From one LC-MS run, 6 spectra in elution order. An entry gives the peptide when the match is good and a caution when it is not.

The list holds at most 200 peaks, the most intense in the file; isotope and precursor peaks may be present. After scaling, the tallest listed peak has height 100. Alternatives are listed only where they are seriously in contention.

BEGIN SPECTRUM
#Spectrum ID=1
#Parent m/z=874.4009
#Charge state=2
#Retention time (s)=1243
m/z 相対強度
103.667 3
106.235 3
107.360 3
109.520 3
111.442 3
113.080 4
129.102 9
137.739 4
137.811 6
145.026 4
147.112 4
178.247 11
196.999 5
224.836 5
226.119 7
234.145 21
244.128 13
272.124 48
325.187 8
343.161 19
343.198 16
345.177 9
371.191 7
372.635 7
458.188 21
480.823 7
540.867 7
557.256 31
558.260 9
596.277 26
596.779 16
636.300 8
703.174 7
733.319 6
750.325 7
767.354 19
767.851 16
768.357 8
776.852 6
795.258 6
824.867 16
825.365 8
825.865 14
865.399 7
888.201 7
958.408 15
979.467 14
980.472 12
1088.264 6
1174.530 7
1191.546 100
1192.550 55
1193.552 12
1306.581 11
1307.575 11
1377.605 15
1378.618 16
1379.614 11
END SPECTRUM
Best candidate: VN[Deamidated]GVADPDTKDNSAESK (prob. 99%)
Mods: deamidation on N2 | Monoisotopic mass: 1746.7908 Da | Intensity explained: 78% | Bonds covered: 10 of 16 | Stretches of unproven order: P7-D8, T9-K10, D11-E15
Fragment ions: {"129.102": "y1-H2O", "147.112": "y1", "234.145": "y2", "244.128": "a3", "272.124": "b3", "343.161": "internal N[Deamidated]GVA", "343.198": "a4", "345.177": "y3-H2O", "371.191": "b4", "557.256": "b6", "558.260": "b6 13C", "596.277": "y11++", "596.779": "y11++ 13C", "636.300": "b7-H2O", "750.325": "y7", "767.354": "y15++", "767.851": "y15++ 13C", "768.357": "y15++ 13C2", "824.867": "y16++", "825.365": "y16++ 13C", "825.865": "y16++ 13C2", "865.399": "precursor-H2O++", "979.467": "y9", "980.472": "y9 13C", "1174.530": "y11-NH3", "1191.546": "y11", "1192.550": "y11 13C", "1193.552": "y11 13C2", "1306.581": "y12", "1307.575": "y12 13C", "1377.605": "y13", "1378.618": "y13 13C", "1379.614": "y13 13C2"}

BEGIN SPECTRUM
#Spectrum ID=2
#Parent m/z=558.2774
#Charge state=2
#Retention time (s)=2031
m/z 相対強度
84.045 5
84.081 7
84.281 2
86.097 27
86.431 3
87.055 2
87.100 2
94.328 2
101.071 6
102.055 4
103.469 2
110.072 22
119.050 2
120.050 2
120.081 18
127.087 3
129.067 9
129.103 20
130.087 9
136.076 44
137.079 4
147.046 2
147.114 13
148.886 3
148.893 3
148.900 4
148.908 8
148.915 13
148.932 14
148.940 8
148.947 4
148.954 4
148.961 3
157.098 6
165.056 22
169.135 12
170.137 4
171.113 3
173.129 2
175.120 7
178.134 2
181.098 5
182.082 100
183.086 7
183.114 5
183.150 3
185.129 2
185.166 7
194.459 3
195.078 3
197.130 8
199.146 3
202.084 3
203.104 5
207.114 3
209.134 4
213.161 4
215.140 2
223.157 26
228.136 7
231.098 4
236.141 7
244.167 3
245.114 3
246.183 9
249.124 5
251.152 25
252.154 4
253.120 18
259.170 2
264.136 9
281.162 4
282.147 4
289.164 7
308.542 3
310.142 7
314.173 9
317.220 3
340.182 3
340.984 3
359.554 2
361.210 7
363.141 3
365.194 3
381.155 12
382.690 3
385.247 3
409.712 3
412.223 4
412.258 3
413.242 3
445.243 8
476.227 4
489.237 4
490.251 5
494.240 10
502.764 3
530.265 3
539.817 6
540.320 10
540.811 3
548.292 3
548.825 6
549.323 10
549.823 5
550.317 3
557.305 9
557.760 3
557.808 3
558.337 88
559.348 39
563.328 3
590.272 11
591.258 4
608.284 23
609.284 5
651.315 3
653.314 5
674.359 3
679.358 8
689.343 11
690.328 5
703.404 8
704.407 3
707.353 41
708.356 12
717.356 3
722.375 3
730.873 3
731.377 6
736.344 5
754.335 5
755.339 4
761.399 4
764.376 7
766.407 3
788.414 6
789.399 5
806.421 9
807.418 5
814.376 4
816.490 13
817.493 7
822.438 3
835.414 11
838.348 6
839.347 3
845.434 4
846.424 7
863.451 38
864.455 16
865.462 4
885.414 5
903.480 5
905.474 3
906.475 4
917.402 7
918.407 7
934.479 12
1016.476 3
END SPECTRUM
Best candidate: ENHLNVVGAY (prob. 99%)
Mods: none | Monoisotopic mass: 1114.5407 Da | Intensity explained: 46% | Bonds covered: 7 of 9 | Peptide ends: one end was not made by the enzyme | Stretches of unproven order: E1-H3
Fragment ions: {"84.045": "immonium E-H2O", "86.097": "immonium L/I", "87.055": "immonium N", "87.100": "immonium L/I 13C", "101.071": "internal GA-CO", "102.055": "a1", "110.072": "immonium H", "129.067": "internal GA", "129.103": "internal VG-CO", "136.076": "immonium Y", "137.079": "immonium Y 13C", "157.098": "internal VG", "182.082": "y1", "183.086": "y1 13C", "199.146": "internal VV", "223.157": "internal HL-CO", "228.136": "internal LN", "251.152": "internal HL", "252.154": "internal HL 13C", "253.120": "y2", "310.142": "y3", "363.141": "b3-H2O", "365.194": "internal NHL", "381.155": "b3", "476.227": "b4-H2O", "494.240": "b4", "590.272": "b5-H2O", "591.258": "b5-NH3", "608.284": "b5", "609.284": "b5 13C", "679.358": "a6", "689.343": "b6-H2O", "690.328": "b6-NH3", "707.353": "b6", "708.356": "b6 13C", "788.414": "b7-H2O", "789.399": "b7-NH3", "806.421": "b7", "807.418": "b7 13C", "845.434": "b8-H2O", "846.424": "b8-NH3", "863.451": "b8", "864.455": "b8 13C", "865.462": "b8 13C2", "934.479": "b9"}

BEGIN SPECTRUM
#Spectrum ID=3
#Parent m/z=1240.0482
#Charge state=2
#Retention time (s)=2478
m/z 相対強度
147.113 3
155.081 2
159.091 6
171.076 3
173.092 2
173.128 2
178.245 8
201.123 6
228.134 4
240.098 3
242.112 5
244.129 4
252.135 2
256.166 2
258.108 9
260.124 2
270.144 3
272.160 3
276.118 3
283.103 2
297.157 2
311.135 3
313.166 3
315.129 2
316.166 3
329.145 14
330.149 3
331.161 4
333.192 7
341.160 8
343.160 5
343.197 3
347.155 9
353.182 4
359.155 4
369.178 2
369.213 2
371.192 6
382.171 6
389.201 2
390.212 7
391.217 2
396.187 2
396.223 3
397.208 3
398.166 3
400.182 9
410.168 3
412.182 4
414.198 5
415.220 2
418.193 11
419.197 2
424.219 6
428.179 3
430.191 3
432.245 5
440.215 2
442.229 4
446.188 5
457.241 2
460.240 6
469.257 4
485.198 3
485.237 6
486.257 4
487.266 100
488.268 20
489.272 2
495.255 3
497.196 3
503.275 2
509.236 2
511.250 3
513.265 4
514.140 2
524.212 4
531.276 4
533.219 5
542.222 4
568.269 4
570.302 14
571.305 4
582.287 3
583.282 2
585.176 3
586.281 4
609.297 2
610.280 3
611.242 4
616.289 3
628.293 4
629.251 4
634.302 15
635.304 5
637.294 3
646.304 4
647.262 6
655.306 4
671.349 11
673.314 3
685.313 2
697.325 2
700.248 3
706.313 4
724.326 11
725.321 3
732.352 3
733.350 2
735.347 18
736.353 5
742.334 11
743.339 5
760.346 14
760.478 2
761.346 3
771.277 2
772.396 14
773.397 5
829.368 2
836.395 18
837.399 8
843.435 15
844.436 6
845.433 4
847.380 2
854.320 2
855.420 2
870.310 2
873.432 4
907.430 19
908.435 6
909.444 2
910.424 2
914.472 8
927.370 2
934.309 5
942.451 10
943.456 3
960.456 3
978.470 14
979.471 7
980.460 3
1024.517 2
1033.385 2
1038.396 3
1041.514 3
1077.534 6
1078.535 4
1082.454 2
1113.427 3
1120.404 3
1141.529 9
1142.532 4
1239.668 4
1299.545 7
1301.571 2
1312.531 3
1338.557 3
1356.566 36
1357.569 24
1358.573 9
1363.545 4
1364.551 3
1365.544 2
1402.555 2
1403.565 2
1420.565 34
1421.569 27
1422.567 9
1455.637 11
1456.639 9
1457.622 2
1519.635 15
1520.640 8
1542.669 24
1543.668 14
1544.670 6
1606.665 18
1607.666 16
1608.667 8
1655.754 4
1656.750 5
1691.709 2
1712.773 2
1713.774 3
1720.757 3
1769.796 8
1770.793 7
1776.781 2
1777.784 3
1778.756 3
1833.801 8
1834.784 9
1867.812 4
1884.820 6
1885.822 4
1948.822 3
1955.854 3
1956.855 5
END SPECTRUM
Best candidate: ISSTAADGGLSVGC[Cysteinyl]YAATTM[Oxidation]PGWK (prob. 90%)
Mods: cysteinylation on C14 and oxidation on M20 | Monoisotopic mass: 2478.0865 Da | Intensity explained: 75% | Bonds covered: 21 of 23 | Stretches of unproven order: I1-S2, S3-T4
Fragment ions: {"147.113": "y1", "155.081": "internal PG", "159.091": "immonium W", "173.092": "internal TA", "173.128": "a2", "201.123": "b2", "228.134": "internal GGL", "242.112": "internal STA-H2O", "244.129": "internal TAA", "258.108": "internal AAD", "260.124": "internal STA", "270.144": "b3-H2O", "276.118": "internal SST", "315.129": "internal AADG", "316.166": "y2-NH3", "331.161": "internal STAA", "333.192": "y2", "341.160": "internal PGW", "343.160": "internal DGGL", "347.155": "internal SSTA", "359.155": "internal TAAD", "371.192": "b4-H2O", "389.201": "b4", "390.212": "y3", "391.217": "y3 13C", "432.245": "a5", "442.229": "b5-H2O", "460.240": "b5", "469.257": "y4-H2O", "487.266": "y4", "488.268": "y4 13C", "489.272": "y4 13C2", "513.265": "b6-H2O", "514.140": "internal GC[Cysteinyl]YA", "531.276": "b6", "570.302": "y5-CH4SO", "571.305": "y5-CH4SO 13C", "628.293": "b7-H2O", "634.302": "y5", "635.304": "y5 13C", "646.304": "b7", "671.349": "y6-CH4SO", "685.313": "b8-H2O", "732.352": "a9", "733.350": "a9 13C", "735.347": "y6", "736.353": "y6 13C", "742.334": "b9-H2O", "743.339": "b9-H2O 13C", "760.346": "b9", "761.346": "b9 13C", "772.396": "y7-CH4SO", "773.397": "y7-CH4SO 13C", "836.395": "y7", "837.399": "y7 13C", "843.435": "y8-CH4SO", "844.436": "y8-CH4SO 13C", "845.433": "a10", "855.420": "b10-H2O", "873.432": "b10", "907.430": "y8", "908.435": "y8 13C", "909.444": "y8 13C2", "914.472": "y9-CH4SO", "942.451": "b11-H2O", "943.456": "b11-H2O 13C", "960.456": "b11", "978.470": "y9", "979.471": "y9 13C", "1041.514": "b12-H2O", "1077.534": "y10-CH4SO", "1078.535": "y10-CH4SO 13C", "1141.529": "y10", "1142.532": "y10 13C", "1299.545": "y11-CH4SO", "1338.557": "b14", "1356.566": "y12-CH4SO", "1357.569": "y12-CH4SO 13C", "1358.573": "y12-CH4SO 13C2", "1363.545": "y11", "1364.551": "y11 13C", "1365.544": "y11 13C2", "1402.555": "y12-H2O", "1403.565": "y12-H2O 13C", "1420.565": "y12", "1421.569": "y12 13C", "1422.567": "y12 13C2", "1455.637": "y13-CH4SO", "1456.639": "y13-CH4SO 13C", "1519.635": "y13", "1520.640": "y13 13C", "1542.669": "y14-CH4SO", "1543.668": "y14-CH4SO 13C", "1544.670": "y14-CH4SO 13C2", "1606.665": "y14", "1607.666": "y14 13C", "1608.667": "y14 13C2", "1655.754": "y15-CH4SO", "1656.750": "y15-CH4SO 13C", "1712.773": "y16-CH4SO", "1713.774": "y16-CH4SO 13C", "1769.796": "y17-CH4SO", "1770.793": "y17-CH4SO 13C", "1776.781": "y16", "1777.784": "y16 13C", "1833.801": "y17", "1884.820": "y18-CH4SO", "1885.822": "y18-CH4SO 13C", "1948.822": "y18", "1955.854": "y19-CH4SO", "1956.855": "y19-CH4SO 13C"}

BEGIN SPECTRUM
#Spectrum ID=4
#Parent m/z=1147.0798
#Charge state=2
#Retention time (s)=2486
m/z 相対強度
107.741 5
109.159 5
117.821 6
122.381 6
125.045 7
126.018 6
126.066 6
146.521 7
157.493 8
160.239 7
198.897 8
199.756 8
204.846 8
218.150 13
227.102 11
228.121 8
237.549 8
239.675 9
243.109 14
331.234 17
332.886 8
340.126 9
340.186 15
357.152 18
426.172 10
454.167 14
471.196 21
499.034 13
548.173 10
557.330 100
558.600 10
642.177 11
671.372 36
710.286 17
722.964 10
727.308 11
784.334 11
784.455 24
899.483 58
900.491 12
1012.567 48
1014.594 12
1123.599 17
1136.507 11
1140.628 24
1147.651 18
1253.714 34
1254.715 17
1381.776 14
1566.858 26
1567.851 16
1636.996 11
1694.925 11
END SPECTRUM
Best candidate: NNQNQQGQQLQIDLNPEIAK (prob. 98%)
Mods: none | Monoisotopic mass: 2292.1458 Da | Intensity explained: 72% | Bonds covered: 14 of 19 | Peptide ends: one end was not made by the enzyme | Stretches of unproven order: N1-Q3, P16-E17, A19-K20
Fragment ions: {"218.150": "y2", "227.102": "internal PE", "243.109": "internal NQ", "331.234": "y3", "340.126": "b3-NH3", "340.186": "internal PEI", "357.152": "b3", "454.167": "b4-NH3", "471.196": "b4", "557.330": "y5", "671.372": "y6", "710.286": "b6-NH3", "727.308": "b6", "784.334": "b7", "784.455": "y7", "899.483": "y8", "900.491": "y8 13C", "1012.567": "y9", "1123.599": "y10-NH3", "1136.507": "b10-NH3", "1140.628": "y10", "1253.714": "y11", "1254.715": "y11 13C", "1381.776": "y12", "1566.858": "y14", "1567.851": "y14 13C"}

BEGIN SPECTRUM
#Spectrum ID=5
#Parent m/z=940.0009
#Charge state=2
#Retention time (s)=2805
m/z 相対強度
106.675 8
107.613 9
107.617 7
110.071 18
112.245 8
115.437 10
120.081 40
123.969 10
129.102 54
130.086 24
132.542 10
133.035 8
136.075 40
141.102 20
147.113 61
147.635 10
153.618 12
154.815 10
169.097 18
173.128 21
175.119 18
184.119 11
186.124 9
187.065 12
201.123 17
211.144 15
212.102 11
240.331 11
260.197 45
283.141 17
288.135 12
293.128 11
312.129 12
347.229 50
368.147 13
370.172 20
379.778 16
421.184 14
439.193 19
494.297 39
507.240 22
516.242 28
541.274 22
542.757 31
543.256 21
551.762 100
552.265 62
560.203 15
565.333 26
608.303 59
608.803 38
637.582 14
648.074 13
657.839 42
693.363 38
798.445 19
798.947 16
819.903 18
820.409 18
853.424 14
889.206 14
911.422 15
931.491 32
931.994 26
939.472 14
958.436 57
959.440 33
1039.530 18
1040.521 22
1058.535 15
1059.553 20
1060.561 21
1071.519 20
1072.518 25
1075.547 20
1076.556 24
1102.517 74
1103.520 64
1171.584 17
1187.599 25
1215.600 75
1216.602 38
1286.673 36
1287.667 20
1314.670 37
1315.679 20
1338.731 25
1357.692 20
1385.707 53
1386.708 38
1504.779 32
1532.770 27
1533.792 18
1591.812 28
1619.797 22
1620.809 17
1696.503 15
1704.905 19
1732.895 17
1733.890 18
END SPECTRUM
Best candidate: [Delta:H(2)C(2)]-QETRPYETAIVAFSLK (prob. 55%)
Fragment ions: {"120.081": "immonium F", "129.102": "y1-H2O", "130.086": "y1-NH3", "136.075": "immonium Y", "147.113": "y1", "173.128": "internal SL-CO", "201.123": "internal SL", "260.197": "y2", "347.229": "y3", "368.147": "b3-NH3", "494.297": "y4", "507.240": "b8-H2O++", "516.242": "b8++", "541.274": "b4", "542.757": "b9-H2O++", "543.256": "b9-H2O++ 13C", "551.762": "b9++", "552.265": "b9++ 13C", "565.333": "y5", "608.303": "b10++", "608.803": "b10++ 13C", "657.839": "b11++", "693.363": "b12++", "798.445": "y14++", "798.947": "y14++ 13C", "931.491": "precursor-NH3++", "931.994": "precursor-NH3++ 13C", "1102.517": "b9", "1103.520": "b9 13C", "1187.599": "a10", "1215.600": "b10", "1216.602": "b10 13C", "1286.673": "a11", "1287.667": "a11 13C", "1314.670": "b11", "1315.679": "b11 13C", "1338.731": "y12", "1385.707": "b12", "1386.708": "b12 13C", "1504.779": "a13", "1532.770": "b13", "1591.812": "a14", "1619.797": "b14", "1620.809": "b14 13C", "1704.905": "a15", "1732.895": "b15", "1733.890": "b15 13C"}

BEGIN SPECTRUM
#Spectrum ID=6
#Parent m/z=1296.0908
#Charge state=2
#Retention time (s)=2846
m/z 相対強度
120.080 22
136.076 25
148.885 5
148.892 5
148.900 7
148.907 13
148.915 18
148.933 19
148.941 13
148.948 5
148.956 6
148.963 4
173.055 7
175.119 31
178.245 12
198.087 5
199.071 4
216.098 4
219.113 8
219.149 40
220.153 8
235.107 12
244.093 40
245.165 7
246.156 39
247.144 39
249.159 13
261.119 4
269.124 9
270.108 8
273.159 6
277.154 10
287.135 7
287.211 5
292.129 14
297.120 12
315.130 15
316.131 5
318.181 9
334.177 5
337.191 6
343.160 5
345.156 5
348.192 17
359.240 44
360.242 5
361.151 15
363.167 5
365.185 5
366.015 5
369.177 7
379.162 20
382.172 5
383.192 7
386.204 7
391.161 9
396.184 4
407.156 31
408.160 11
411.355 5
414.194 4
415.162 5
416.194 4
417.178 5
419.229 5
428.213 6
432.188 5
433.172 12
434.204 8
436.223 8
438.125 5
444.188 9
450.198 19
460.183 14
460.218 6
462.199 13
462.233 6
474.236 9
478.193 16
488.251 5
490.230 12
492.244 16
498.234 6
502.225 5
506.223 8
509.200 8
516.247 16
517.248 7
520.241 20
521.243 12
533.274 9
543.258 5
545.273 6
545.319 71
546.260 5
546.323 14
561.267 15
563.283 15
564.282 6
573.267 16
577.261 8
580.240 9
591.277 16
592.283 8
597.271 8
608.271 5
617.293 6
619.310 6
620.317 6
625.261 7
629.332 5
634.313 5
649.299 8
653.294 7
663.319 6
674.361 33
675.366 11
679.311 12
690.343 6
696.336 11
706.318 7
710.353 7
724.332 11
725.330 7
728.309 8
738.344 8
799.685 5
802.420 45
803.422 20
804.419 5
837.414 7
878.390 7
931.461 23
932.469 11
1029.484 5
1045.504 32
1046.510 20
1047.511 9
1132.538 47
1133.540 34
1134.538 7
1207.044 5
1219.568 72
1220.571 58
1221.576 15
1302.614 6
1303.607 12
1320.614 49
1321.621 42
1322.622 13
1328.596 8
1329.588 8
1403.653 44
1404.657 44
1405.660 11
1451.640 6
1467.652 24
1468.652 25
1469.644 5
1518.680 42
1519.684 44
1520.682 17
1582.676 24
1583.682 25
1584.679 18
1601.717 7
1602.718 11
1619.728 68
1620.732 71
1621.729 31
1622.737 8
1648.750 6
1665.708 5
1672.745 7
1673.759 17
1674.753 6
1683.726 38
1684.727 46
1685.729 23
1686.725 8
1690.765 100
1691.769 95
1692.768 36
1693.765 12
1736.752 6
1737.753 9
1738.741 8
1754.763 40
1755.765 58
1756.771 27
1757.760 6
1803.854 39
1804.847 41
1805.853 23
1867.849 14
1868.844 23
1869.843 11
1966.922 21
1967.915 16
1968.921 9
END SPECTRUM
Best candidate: VFAN[Deamidated]GAYLATDM[Oxidation]TSSNEQEWLAR (prob. 95%)
Mods: deamidation on N4 and oxidation on M12 | Monoisotopic mass: 2590.1646 Da | Intensity explained: 73% | Bonds covered: 20 of 22 | Stretches of unproven order: V1-F2, N4-G5
Fragment ions: {"120.080": "immonium F", "136.076": "immonium Y", "175.119": "y1", "219.149": "a2", "220.153": "a2 13C", "244.093": "internal AN[Deamidated]G", "246.156": "y2", "247.144": "b2", "292.129": "internal GAY", "315.130": "internal AN[Deamidated]GA", "316.131": "internal AN[Deamidated]GA 13C", "318.181": "b3", "348.192": "internal AYL", "359.240": "y3", "360.242": "y3 13C", "391.161": "internal FAN[Deamidated]G", "407.156": "internal N[Deamidated]GAY", "408.160": "internal N[Deamidated]GAY 13C", "419.229": "internal AYLA", "444.188": "internal QEW", "462.233": "a5", "490.230": "b5", "533.274": "a6", "543.258": "b6-H2O", "545.319": "y4", "546.323": "y4 13C", "561.267": "b6", "674.361": "y5", "675.366": "y5 13C", "696.336": "a7", "706.318": "b7-H2O", "724.332": "b7", "725.330": "b7 13C", "802.420": "y6", "803.422": "y6 13C", "804.419": "y6 13C2", "837.414": "b8", "931.461": "y7", "932.469": "y7 13C", "1045.504": "y8", "1046.510": "y8 13C", "1047.511": "y8 13C2", "1132.538": "y9", "1133.540": "y9 13C", "1134.538": "y9 13C2", "1219.568": "y10", "1220.571": "y10 13C", "1221.576": "y10 13C2", "1302.614": "y11-H2O", "1320.614": "y11", "1321.621": "y11 13C", "1322.622": "y11 13C2", "1403.653": "y12-CH4SO", "1404.657": "y12-CH4SO 13C", "1405.660": "y12-CH4SO 13C2", "1467.652": "y12", "1468.652": "y12 13C", "1469.644": "y12 13C2", "1518.680": "y13-CH4SO", "1519.684": "y13-CH4SO 13C", "1520.682": "y13-CH4SO 13C2", "1582.676": "y13", "1583.682": "y13 13C", "1584.679": "y13 13C2", "1619.728": "y14-CH4SO", "1620.732": "y14-CH4SO 13C", "1621.729": "y14-CH4SO 13C2", "1622.737": "y14-CH4SO 13C3", "1665.708": "y14-H2O", "1683.726": "y14", "1684.727": "y14 13C", "1685.729": "y14 13C2", "1686.725": "y14 13C3", "1690.765": "y15-CH4SO", "1691.769": "y15-CH4SO 13C", "1692.768": "y15-CH4SO 13C2", "1693.765": "y15-CH4SO 13C3", "1736.752": "y15-H2O", "1737.753": "y15-H2O 13C", "1754.763": "y15", "1755.765": "y15 13C", "1756.771": "y15 13C2", "1757.760": "y15 13C3", "1803.854": "y16-CH4SO", "1804.847": "y16-CH4SO 13C", "1805.853": "y16-CH4SO 13C2", "1867.849": "y16", "1868.844": "y16 13C", "1869.843": "y16 13C2", "1966.922": "y17-CH4SO", "1967.915": "y17-CH4SO 13C", "1968.921": "y17-CH4SO 13C2"}

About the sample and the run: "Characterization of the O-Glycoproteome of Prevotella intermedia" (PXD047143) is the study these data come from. The sample was obtained from Prevotella intermedia ATCC 25611 = DSM 20706. Experimental condition: strain: ATCC 25611. Digestion enzyme: trypsin. Instrument used: Orbitrap Fusion Lumos.